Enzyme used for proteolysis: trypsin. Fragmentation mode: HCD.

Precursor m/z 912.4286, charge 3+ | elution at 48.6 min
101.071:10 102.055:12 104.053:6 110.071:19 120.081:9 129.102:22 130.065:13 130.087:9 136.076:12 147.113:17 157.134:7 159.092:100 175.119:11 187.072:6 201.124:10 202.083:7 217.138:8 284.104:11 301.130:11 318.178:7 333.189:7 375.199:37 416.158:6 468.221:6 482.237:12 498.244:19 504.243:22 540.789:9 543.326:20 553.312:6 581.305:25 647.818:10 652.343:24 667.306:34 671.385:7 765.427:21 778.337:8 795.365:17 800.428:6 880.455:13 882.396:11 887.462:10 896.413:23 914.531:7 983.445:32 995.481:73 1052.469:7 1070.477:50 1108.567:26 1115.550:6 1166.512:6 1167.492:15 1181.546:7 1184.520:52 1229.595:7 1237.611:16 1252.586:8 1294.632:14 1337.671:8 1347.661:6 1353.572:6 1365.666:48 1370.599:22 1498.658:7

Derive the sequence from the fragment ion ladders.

The precursor ion at m/z 912.4286 carries charge 3+, so its neutral mass is 2734.264 Da.

The y-ion series, read from the C-terminus, with a start of 19.018 (water plus a proton):
y1 147.113: +128.095 = K
y3 318.178: +171.065 = a mass that would fit G + N
y4 375.199: +57.021 = G
y5 504.243: +129.044 = E
y6 667.306: +163.063 = Y
y7 795.365: +128.059 = Q
y8 896.413: +101.048 = T
y9 983.445: +87.032 = S
y10 1070.477: +87.032 = S
y11 1184.520: +114.043 = N
y12 1370.599: +186.079 = W
y ion 1498.658: +128.059 = a mass that would fit Q, or A + G
From the last y ion up to MH+: 1236.61 = a stretch of undetermined residues

With a proton (1.007) as the starting point, the b ladder from the N-terminus reads:
b2 201.124: +200.117 = a mass that would fit L/I + S, or T + V
b ion 482.237: +281.113 = a stretch of undetermined residues
b ion 581.305: +99.068 = V
b ion 652.343: +71.038 = A
b ion 765.427: +113.084 = L/I
b ion 880.455: +115.028 = D
b ion 995.481: +115.026 = D
b ion 1108.567: +113.086 = L/I
b ion 1237.611: +129.044 = E
b ion 1294.632: +57.021 = G
b ion 1365.666: +71.034 = A

Together the steps give <gap 200.117><gap 281.113>VALDDLEGAWNSSTQYEG<gap 171.065>K, with each open stretch written as its mass. L = Leu or Ile.

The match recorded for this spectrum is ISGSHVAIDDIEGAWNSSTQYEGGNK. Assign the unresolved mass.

IS weighs 200.116, for the gap of 200.117.
GSH weighs 281.112, for the gap of 281.113.
GN weighs 171.064, for the gap of 171.065.
Whole peptide: calculated 2734.247 Da, measured 2734.264.

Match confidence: 0.99
Labelled peaks: 101.071 -> imm(Q) | 102.055 -> imm(E) | 110.071 -> imm(H) | 129.102 -> y1-H2O | 130.087 -> y1-NH3 | 136.076 -> imm(Y) | 147.113 -> y1 | 159.092 -> imm(W) | 187.072 -> EG internal | 201.124 -> b2 | 202.083 -> NS internal | 301.130 -> WN internal | 318.178 -> y3 | 375.199 -> y4 | 482.237 -> b5 | 498.244 -> b10^2 | 504.243 -> y5 | 553.312 -> a6 | 581.305 -> b6 | 647.818 -> b13^2 | 652.343 -> b7 | 667.306 -> y6 | 765.427 -> b8 | 778.337 -> y7-NH3 | 795.365 -> y7 | 880.455 -> b9 | 896.413 -> y8 | 983.445 -> y9 | 995.481 -> b10 | 1052.469 -> y10-H2O | 1070.477 -> y10 | 1108.567 -> b11 | 1166.512 -> y11-H2O | 1167.492 -> y11-NH3 | 1184.520 -> y11 | 1237.611 -> b12 | 1294.632 -> b13 | 1337.671 -> a14 | 1347.661 -> b14-H2O | 1353.572 -> y12-NH3 | 1365.666 -> b14 | 1370.599 -> y12 | 1498.658 -> y14